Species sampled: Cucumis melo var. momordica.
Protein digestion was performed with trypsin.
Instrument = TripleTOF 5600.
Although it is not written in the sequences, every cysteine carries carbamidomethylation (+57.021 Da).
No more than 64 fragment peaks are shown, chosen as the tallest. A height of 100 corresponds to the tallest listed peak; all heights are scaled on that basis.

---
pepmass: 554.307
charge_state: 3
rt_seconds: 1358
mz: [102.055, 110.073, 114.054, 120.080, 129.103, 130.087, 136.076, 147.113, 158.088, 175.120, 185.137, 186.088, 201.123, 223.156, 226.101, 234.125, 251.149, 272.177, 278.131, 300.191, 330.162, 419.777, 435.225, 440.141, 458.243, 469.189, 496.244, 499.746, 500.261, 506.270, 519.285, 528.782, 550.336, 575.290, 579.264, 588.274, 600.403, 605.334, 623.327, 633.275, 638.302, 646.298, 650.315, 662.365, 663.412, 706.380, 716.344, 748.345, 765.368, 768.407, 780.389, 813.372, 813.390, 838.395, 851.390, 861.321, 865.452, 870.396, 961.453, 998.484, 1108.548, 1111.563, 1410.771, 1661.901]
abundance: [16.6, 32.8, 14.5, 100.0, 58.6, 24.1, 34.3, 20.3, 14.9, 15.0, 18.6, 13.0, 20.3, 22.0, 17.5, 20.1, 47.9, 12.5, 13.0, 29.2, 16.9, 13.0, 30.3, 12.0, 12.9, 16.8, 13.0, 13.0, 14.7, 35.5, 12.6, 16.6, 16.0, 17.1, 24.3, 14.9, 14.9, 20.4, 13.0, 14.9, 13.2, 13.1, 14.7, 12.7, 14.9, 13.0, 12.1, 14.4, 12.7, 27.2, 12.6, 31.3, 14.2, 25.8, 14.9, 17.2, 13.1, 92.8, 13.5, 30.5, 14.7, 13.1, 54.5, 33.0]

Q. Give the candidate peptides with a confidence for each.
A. LHSLVIKGPEEEGPR
Confidence in the match: 0.99

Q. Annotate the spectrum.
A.
175.120: y1 +R
458.243: y4 +EGP
813.372: y7 +PEE
870.396: y8 +G
998.484: y9 +K
499.746: y9++
1111.563: y10 +I
662.365: y12++ +LV
1410.771: y13 +S
251.149: b2 +LH
550.336: b5 +SLV
663.412: b6 +I
223.156: a2
300.191: internal SLV
102.055: immonium E
110.073: immonium H

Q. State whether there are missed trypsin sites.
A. After K7; 1 in total.

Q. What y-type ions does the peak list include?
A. y1, y4, y7, y8, y9, y10, y12 and y13.

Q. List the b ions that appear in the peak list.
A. b2, b5 and b6.

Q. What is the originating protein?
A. PITH domain-containing protein (E5676_scaffold456G001340, A0A5D3D4D2), residues 72 to 86.